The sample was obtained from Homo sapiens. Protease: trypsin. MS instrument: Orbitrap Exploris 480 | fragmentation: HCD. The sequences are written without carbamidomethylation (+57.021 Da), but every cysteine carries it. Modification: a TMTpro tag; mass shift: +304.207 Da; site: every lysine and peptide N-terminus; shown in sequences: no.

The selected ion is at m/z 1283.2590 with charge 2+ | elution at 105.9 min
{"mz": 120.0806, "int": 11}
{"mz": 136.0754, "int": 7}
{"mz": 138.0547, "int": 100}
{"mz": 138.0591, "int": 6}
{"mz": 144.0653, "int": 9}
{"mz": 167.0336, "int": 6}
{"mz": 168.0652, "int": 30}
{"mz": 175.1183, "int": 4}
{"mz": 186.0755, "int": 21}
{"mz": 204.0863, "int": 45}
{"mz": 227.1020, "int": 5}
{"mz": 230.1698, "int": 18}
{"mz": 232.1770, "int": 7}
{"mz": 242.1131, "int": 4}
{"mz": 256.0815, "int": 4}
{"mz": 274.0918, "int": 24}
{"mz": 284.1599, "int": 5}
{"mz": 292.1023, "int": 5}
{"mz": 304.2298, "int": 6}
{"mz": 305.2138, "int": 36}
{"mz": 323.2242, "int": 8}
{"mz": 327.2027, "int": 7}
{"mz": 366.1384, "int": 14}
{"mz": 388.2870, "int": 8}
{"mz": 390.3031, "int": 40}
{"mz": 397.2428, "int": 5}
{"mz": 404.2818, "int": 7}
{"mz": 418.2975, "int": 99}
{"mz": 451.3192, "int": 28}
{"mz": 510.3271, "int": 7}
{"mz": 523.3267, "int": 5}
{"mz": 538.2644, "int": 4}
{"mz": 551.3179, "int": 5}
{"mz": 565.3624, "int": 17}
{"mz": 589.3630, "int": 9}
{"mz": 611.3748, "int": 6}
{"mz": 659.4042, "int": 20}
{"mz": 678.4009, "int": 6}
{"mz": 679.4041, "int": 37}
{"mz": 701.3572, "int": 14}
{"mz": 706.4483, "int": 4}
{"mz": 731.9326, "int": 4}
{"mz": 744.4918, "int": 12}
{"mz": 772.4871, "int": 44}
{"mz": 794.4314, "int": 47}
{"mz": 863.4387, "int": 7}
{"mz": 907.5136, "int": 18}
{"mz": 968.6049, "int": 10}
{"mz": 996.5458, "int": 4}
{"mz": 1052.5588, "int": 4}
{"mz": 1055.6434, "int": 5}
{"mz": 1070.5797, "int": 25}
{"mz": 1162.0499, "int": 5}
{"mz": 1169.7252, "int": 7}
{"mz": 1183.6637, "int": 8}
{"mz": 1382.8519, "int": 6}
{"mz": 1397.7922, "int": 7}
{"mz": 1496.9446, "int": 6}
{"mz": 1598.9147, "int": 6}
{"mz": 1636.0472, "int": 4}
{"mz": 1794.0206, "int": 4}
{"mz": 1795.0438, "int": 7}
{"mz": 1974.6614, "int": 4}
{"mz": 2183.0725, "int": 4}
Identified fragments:
451.3192,y1+ +K
565.3624,y2+ +N
679.4041,y3+ +N
794.4314,y4+ +D
907.5136,y5+ +L
1070.5797,y6+ +Y
1183.6637,y7+ +L
1397.7922,y9+ +LT
1794.0206,y13+
418.2975,b1+ +L
659.4042,b4+ +PSG
772.4871,b5+ +L
968.6049,b7+ +PV
1055.6434,b8+ +S
1382.8519,b11+ +LLT
1052.5588,y6-H2O+
390.3031,a1+
744.4918,a5+
242.1131,internal PSG
284.1599,internal PVS
397.2428,internal LPVS
510.3271,internal PVSLL
551.3179,internal PSGLPV
611.3748,internal PVSLLT
136.0754,imm. Y
305.2138,cleaved tag
Proposed peptides:
  LPSGLPVSLLTLYLDNNK [99%]
PTMs: only the fixed ones
Calculated monoisotopic mass: 2564.5075 Da
Matched intensity: 53%
Backbone bonds with an ion: 13 of 17
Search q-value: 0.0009
Source protein: Lumican (LUM, P51884)
Location: 199-216
Taxon: Homo sapiens
Precursor neutral mass: 2564.503 Da
Residues whose order the peaks leave open: P2-G4, P6-V7, L10-T11